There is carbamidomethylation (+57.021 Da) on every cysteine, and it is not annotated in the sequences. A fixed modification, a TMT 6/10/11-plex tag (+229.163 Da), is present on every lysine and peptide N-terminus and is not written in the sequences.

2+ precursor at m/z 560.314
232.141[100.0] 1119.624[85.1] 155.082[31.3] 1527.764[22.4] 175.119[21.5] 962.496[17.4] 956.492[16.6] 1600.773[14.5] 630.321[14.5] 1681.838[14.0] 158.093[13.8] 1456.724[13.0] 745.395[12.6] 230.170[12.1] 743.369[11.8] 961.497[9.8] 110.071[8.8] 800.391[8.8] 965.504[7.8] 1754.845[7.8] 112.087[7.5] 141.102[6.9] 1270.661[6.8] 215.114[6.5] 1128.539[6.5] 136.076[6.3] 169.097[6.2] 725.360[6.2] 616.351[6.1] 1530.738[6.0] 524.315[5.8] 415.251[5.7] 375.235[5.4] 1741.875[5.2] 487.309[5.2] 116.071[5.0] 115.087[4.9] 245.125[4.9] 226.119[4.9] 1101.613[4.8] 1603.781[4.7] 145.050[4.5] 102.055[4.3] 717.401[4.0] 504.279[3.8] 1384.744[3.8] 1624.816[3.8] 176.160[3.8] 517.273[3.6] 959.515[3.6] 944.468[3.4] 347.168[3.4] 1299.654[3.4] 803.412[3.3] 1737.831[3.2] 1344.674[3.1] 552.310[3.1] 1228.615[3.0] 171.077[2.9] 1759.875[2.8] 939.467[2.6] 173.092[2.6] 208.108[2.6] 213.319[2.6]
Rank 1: none found
Observed mass: 1118.613 Da

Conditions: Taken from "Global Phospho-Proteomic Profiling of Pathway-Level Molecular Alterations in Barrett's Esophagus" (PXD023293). Material from Homo sapiens was analysed. Experimental condition: material: esophageal biopsy; multiplexed: Barrett's esophagus, paired adjacent normal and non-Barrett's control biopsies. Proteins were digested with trypsin. The mass spectrometer was Q Exactive HF-X. These are deconvoluted peaks, so an ion of higher charge, the precursor included, can appear at its 1+ m/z.